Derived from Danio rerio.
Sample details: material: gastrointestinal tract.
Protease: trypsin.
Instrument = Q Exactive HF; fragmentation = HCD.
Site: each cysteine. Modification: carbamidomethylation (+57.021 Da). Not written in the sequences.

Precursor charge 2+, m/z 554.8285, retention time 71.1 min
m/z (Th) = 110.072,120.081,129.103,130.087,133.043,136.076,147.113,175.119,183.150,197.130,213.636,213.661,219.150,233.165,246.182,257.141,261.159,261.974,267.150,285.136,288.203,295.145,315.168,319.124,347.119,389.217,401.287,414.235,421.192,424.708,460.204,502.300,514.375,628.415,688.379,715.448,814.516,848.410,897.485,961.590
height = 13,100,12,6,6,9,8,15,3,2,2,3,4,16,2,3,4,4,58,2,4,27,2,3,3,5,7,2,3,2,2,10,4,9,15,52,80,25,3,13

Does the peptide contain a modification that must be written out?
No modification to report.

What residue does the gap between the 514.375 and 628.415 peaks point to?
That is a gap of 114.040, so it matches asparagine (N) (residue mass 114.043).

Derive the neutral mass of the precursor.
With 1.00728 as the proton mass, (m/z − 1.00728) × 2 = 1107.642 Da.

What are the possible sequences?
FFVSNLIIR
Estimated probability: 99%

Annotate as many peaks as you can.
175.119 y1 +R; 288.203 y2 +I; 401.287 y3 +I; 514.375 y4 +L; 628.415 y5 +N; 715.448 y6 +S; 814.516 y7 +V; 961.590 y8 +F; 295.145 b2 +FF; 267.150 a2; 315.168 internal-SNL; 414.235 internal-VSNL; 120.081 immonium F
Probable co-eluting peptide: FLCWLVDR (2+), giving 261.159 b2; 389.217 y3; 421.192 b3; 502.300 y4; 688.379 y5; 848.410 y6